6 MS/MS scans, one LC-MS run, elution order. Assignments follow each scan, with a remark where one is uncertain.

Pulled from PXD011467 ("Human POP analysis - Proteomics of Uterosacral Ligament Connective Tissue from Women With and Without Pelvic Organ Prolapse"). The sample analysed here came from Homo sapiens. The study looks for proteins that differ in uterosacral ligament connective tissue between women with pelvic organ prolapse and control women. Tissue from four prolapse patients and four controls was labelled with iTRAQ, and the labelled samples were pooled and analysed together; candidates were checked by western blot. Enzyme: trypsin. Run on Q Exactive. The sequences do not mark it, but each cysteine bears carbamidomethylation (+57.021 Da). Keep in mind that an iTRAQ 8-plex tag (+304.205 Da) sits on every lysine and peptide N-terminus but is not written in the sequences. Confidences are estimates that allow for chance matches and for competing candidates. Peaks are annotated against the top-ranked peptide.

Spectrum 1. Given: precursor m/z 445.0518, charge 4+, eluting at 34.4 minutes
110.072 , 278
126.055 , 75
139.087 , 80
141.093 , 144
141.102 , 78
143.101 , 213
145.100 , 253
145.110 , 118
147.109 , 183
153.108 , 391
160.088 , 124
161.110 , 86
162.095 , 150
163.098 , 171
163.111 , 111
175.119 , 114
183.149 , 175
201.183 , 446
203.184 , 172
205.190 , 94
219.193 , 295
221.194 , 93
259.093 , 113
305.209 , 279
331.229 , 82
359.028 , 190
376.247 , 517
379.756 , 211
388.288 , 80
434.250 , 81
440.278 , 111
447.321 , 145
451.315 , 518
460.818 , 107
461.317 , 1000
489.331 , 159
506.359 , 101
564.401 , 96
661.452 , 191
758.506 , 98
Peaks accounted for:
305.209: whole tag
331.229: y3^2
376.247: b1
379.756: y4^2
451.315: y1
461.317: b3^2
489.331: b2
564.401: y2
661.452: y3
758.506: y4
First choice: ALKPPPIK at M+1 - 0.99
Modifications: only the fixed ones
Theoretical neutral mass: 1775.1801 Da

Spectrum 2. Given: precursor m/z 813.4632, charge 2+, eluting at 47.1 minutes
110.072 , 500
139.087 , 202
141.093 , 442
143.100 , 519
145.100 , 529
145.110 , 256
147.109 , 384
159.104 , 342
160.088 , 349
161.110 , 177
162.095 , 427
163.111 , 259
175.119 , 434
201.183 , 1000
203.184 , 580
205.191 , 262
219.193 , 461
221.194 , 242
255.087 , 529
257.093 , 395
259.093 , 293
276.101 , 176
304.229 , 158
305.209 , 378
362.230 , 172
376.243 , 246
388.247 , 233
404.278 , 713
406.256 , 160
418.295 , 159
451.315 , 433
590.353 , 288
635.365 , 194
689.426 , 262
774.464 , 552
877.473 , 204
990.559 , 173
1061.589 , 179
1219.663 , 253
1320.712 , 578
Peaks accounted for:
175.119: y1
406.256: b1
635.365: b4
877.473: y9
990.559: y10
1061.589: y11
1219.663: y13
First choice: TSAALSTVGSAISR at M+1 - 0.90
Modifications: only the fixed ones
Theoretical neutral mass: 1623.9099 Da

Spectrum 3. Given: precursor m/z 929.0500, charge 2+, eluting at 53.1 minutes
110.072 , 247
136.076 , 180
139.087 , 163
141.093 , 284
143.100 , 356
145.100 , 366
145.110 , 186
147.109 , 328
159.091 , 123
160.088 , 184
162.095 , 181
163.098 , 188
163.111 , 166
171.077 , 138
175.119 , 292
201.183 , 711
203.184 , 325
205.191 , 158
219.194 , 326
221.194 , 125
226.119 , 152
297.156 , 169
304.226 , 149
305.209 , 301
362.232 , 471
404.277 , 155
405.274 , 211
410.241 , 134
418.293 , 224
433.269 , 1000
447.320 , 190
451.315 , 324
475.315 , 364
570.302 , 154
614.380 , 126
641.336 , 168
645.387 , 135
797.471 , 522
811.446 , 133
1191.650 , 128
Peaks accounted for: none
First choice: unassigned

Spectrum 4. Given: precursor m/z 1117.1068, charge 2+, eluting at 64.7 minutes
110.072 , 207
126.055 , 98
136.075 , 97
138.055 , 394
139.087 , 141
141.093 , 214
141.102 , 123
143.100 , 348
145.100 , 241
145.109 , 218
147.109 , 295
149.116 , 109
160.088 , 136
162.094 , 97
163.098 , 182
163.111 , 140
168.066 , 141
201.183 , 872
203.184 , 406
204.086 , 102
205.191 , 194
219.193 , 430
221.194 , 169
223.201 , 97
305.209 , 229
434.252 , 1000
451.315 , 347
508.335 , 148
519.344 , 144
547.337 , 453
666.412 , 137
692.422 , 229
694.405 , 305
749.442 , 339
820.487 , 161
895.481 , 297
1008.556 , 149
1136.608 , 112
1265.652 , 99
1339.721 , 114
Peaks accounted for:
305.209: whole tag
434.252: b1
451.315: y1
508.335: y2
519.344: a2
547.337: b2
666.412: a3
692.422: y4
694.405: b3
749.442: y5
820.487: y6
895.481: b5
1008.556: b6
1136.608: b7
1265.652: b8
First choice: ELFSNLQEFAGPSGK at M+1 - 0.99
Modifications: only the fixed ones
Theoretical neutral mass: 2231.2048 Da

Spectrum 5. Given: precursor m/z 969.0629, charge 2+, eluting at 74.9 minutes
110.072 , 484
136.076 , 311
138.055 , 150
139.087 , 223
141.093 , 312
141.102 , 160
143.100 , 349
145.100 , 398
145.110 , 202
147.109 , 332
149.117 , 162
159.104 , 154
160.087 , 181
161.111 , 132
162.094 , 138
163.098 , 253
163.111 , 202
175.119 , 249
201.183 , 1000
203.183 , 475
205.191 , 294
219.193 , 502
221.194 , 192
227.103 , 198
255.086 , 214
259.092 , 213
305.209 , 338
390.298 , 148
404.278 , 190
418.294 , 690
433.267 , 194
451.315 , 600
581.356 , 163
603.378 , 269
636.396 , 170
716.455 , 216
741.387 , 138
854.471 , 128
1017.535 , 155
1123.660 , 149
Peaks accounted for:
136.076: imm Y
305.209: whole tag
390.298: a1
418.294: b1
451.315: y1
581.356: b2
636.396: y3
741.387: b3
854.471: b4
1017.535: b5
First choice: LYCIYVAIGQK at M+1 - 0.99
Modifications: only the fixed ones
Theoretical neutral mass: 1935.1113 Da

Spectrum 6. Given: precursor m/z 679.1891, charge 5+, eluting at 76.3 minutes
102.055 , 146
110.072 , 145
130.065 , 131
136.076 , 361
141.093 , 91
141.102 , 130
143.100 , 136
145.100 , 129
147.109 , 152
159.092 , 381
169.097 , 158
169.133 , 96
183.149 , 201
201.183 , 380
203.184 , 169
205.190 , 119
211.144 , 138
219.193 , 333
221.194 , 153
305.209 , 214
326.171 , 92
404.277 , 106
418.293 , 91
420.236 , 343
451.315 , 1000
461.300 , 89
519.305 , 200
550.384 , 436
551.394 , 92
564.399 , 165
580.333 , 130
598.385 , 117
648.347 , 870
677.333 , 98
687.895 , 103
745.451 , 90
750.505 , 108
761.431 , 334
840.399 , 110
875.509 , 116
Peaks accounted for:
102.055: imm E
136.076: imm Y
141.102: internal PA-CO
159.092: imm W
169.097: internal PA
183.149: internal IP-CO
211.144: internal IP
305.209: whole tag
326.171: internal PLD
420.236: b1
451.315: y1
519.305: b2
550.384: y2
648.347: b3
750.505: y4
761.431: b4
First choice: DVEIPLDSKPVSSWPAYFSIVK at M+2 - 0.90
Modifications: only the fixed ones
Theoretical neutral mass: 3388.9051 Da